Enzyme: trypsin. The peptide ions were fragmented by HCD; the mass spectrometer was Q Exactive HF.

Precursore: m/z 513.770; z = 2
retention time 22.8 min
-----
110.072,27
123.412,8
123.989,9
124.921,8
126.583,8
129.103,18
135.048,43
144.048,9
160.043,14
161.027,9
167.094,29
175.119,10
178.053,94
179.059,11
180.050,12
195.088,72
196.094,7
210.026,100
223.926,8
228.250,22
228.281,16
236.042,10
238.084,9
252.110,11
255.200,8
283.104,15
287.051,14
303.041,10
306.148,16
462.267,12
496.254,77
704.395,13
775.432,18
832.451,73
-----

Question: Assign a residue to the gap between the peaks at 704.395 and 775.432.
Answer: A residue mass of 71.037, that of alanine (A), matches the observed gap of 71.037.

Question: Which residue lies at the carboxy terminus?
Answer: R = arginine.

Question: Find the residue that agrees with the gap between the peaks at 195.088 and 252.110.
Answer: The spacing comes out at 57.022. That corresponds to glycine (G), residue mass 57.021.

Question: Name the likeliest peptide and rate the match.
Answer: GHGAELVSTR
Confidence: 99%

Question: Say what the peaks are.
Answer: y1 +R (175.119); y4 +VST (462.267); y6 +EL (704.395); y7 +A (775.432); y8 +G (832.451); b2 +GH (195.088); b3 +G (252.110); a2 (167.094); imm H (110.072); b2+i (196.094)

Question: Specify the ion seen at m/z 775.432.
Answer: What appears at m/z 775.432 is y7, namely the last 7 residues (AELVSTR), charge 1+.

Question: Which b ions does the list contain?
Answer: b2 and b3.

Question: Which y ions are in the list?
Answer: y1, y4, y6, y7 and y8.